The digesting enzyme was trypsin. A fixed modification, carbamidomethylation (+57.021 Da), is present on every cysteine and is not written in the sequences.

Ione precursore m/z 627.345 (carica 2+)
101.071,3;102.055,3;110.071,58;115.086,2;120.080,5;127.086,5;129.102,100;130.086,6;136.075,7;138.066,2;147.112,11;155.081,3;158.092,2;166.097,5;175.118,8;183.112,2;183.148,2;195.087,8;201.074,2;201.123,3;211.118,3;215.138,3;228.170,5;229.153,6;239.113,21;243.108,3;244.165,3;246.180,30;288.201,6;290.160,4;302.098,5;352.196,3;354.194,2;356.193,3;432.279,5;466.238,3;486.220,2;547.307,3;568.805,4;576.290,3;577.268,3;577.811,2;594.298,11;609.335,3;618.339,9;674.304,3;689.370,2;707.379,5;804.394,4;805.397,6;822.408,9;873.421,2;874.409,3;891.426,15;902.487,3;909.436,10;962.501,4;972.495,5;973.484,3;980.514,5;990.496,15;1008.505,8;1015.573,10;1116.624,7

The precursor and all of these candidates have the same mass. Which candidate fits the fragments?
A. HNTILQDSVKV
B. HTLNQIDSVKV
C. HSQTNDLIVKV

HTLNQIDSVKV, labeled B. Matched ions (b and y): 11 for A, 16 for B and 5 for C.

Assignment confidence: 0.99
Peak identities:
imm H	110.071
y2	246.180
b2	239.113
b8-H2O	891.426
b9-H2O	990.496
b5	594.298
y9	1015.573
b8	909.436
b7	822.408
precursor-H2O 2+	618.339
b9	1008.505
y10	1116.624
y2-NH3	229.153
b6	707.379
y2-H2O	228.170
y4	432.279
a9	980.514
b7-H2O	804.394
b10 2+	568.805
imm Q	101.071
b4	466.238
a2	211.118
int LNQ	356.193
b5-NH3	577.268
y8	902.487
int TL	215.138
b5-H2O	576.290
y5	547.307
b3	352.196
int NQ	243.108
b6-H2O	689.370
b6 2+	354.194